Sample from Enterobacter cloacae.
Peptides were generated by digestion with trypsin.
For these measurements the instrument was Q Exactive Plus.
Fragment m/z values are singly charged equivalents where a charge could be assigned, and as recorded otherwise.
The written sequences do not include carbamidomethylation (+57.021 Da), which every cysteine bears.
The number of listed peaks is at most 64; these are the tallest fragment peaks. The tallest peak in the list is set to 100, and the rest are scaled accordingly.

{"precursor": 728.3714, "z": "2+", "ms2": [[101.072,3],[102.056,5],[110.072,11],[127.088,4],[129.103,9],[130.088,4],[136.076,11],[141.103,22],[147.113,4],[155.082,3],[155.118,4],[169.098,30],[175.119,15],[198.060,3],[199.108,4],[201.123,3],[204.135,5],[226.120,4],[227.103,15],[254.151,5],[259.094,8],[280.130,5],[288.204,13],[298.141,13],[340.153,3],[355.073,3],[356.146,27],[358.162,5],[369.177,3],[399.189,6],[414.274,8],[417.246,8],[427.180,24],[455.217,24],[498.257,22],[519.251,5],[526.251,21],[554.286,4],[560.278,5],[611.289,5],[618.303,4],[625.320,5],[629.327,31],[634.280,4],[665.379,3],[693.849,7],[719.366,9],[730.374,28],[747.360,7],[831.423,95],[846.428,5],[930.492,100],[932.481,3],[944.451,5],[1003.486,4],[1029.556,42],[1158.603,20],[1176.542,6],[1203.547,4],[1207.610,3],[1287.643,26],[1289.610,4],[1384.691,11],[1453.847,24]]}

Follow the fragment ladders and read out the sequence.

The 2+ precursor ion, m/z 728.3714, has neutral mass 1454.728 Da.

y ions: C-terminus first, starting mass water plus a proton (19.018):
y1 175.119: +156.101 = R
y2 288.204: +113.085 = L/I
y3 417.246: +129.042 = E
y5 629.327: +212.081 = perhaps D + P (order unknown)
y6 730.374: +101.047 = T
y7 831.423: +101.049 = T
y8 930.492: +99.069 = V
y9 1029.556: +99.064 = V
y10 1158.603: +129.047 = E
y11 1287.643: +129.040 = E
y12 1384.691: +97.048 = P
MH+ minus the last y ion: 71.04 = A

b ladder from the N-terminus, baseline proton = 1.007:
b2 169.098: +168.091 = perhaps A + P (order unknown)
b3 298.141: +129.043 = E
b4 427.180: +129.039 = E
b5 526.251: +99.071 = V
b6 625.320: +99.069 = V

Together the steps give APEEVVTT[212.081]ELR, with each open stretch written as its mass. L = Leu or Ile.

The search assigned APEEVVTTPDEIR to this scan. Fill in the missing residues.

212.081 Da is PD, whose residues add up to 212.080.
Peptide mass: 1454.725 Da (calculated).

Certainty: near certain, 99%
Fragment assignments: 175.119 = y1, 288.204 = y2, 417.246 = y3, 629.327 = y5, 730.374 = y6, 831.423 = y7, 930.492 = y8, 1029.556 = y9, 1158.603 = y10, 1287.643 = y11, 1384.691 = y12, 169.098 = b2, 298.141 = b3, 427.180 = b4, 526.251 = b5, 625.320 = b6, 280.130 = b3-H2O, 141.103 = a2, 399.189 = a4, 498.257 = a5, 719.366 = parent-H2O++, 199.108 = internal TP, 201.123 = internal VT, 227.103 = internal PE, 259.094 = internal EE, 340.153 = internal EEV-H2O, 356.146 = internal PEE, 358.162 = internal EEV, 455.217 = internal PEEV, 554.286 = internal PEEVV, 102.056 = immonium E